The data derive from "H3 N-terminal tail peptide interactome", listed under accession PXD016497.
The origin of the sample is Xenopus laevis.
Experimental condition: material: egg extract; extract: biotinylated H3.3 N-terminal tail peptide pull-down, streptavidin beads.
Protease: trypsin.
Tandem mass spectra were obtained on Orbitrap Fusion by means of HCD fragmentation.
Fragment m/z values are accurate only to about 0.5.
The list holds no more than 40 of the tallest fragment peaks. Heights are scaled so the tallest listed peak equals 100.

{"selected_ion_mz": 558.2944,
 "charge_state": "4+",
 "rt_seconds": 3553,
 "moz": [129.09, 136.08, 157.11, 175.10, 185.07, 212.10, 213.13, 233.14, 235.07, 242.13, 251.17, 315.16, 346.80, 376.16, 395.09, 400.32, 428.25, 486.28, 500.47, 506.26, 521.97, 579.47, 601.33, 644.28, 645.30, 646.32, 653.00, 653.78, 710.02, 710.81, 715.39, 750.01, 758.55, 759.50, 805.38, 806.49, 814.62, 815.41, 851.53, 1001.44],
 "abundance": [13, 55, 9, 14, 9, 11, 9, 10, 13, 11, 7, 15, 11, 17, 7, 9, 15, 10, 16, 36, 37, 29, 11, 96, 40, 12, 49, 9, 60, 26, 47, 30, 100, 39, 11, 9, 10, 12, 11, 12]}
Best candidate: RGTITDAPNFDALRDAEVLR, probability 0.99
Calculated monoisotopic mass: 2229.1502 Da
Explained intensity: 61%
Bonds covered: 11 of 19
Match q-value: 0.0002
Measured neutral mass: 2229.148 Da
Order taken from the database: R1-T3, L13-L19
Assignments:
758.55 → y13^2
644.28 → b6
710.02 → y12^2
653.00 → y11^2
715.39 → b7
645.30 → b6 13C
521.97 → y9^2
506.26 → y13^3
579.47 → y10^2
428.25 → b4
315.16 → b3
175.10 → y1
129.09 → a1
851.53 → y15^2
486.28 → y8^2
157.11 → y1-18